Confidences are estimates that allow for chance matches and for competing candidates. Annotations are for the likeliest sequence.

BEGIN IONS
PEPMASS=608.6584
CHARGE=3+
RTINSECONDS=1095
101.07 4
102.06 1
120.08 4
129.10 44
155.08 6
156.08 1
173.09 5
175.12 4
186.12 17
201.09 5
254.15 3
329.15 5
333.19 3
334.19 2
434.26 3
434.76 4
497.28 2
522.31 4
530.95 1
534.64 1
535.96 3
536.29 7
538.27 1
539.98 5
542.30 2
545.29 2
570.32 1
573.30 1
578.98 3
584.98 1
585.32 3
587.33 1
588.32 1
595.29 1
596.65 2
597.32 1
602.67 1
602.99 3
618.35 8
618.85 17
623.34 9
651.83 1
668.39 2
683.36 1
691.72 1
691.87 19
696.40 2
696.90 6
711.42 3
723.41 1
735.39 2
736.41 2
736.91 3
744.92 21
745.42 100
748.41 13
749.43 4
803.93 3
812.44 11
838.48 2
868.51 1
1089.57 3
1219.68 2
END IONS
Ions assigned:
| m/z | ion |
|---|---|
| 175.12 | y1 |
| 522.31 | y4 |
| 1089.57 | y9 |
| 545.29 | y9++ |
| 623.34 | y10++ |
| 691.87 | y11++ |
| 748.41 | y12++ |
| 812.44 | y13++ |
| 584.98 | y14+++ |
| 201.09 | b2 |
| 329.15 | b3 |
| 735.39 | b6 |
| 538.27 | b9++ |
| 595.29 | b10++ |
| 651.83 | b11++ |
| 683.36 | y11-NH3++ |
| 803.93 | y13-NH3++ |
| 173.09 | a2 |
| 101.07 | imm Q |
| 102.06 | imm E |
| 120.08 | imm F |
Proposed sequence: AEQLHRPQDNIFVTR [firm, 99%]
Elemental formula: C79H126N26O24; Monoisotopic mass: 1822.9438 Da; Error: +5.2 ppm; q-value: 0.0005; Measured neutral mass: 1822.953 Da; Residues whose order the peaks leave open: P7-D9, F12-T14

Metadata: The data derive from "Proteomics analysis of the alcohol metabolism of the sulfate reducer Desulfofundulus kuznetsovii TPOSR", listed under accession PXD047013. The sample material stems from Desulfofundulus sp. TPOSR. The sample: strain: TPOSR (DSM 110707); genome: GCF_011393055.1; material: cells; time: mid-exponential phase. Cleaved with trypsin. Note that the data were acquired on Orbitrap Exploris 480 with HCD fragmentation.